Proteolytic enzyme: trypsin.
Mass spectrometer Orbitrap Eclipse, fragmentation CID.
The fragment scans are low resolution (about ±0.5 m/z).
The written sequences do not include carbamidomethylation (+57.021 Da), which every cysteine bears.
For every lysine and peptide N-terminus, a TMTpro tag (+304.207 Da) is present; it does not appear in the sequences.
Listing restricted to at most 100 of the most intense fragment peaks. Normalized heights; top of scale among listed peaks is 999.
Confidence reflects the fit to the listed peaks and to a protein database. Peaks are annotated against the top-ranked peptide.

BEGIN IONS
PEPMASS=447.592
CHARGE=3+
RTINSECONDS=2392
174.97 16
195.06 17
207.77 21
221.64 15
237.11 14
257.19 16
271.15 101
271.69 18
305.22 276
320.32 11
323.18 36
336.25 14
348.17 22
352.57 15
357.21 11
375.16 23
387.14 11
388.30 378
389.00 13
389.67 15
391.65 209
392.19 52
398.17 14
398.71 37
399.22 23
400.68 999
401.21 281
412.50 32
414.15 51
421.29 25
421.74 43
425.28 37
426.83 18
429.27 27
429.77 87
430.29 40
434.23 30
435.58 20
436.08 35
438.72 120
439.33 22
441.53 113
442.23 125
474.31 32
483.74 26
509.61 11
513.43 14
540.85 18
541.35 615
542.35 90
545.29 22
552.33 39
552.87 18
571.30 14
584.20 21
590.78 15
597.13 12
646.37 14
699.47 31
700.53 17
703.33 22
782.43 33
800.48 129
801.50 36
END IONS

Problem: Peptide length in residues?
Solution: The peptide has 10 residues.

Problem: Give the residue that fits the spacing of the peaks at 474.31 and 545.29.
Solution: For a gap of 70.98, the match is alanine (A), with residue mass 71.04.

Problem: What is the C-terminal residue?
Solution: That is arginine (R).

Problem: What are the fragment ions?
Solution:
ion	m/z
y3	375.16
y4	474.31
y5	545.29
y7	703.33
y8	800.48
y8++	400.68
b1	442.23
b2	541.35
b2++	271.15
b4++	348.17
b5++	398.71
b6++	434.23
b7++	483.74
y8-H2O	782.43
y8-H2O++	391.65
b2 13C	542.35
y8 13C	801.50

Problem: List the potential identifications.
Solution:
1) HVPGTAVAER	very high

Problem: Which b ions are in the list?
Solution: b1, b2, b4, b5, b6 and b7.

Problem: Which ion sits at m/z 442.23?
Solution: The peak at m/z 442.23 is assigned to b1, which represents the first residue (H), charge 1+.

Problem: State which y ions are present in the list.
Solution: y3, y4, y5, y7 and y8.

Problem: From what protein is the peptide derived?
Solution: S-adenosyl-L-methionine-dependent methyltransferase (KY5_0224, A0A291Q0X5), residues 254 to 263.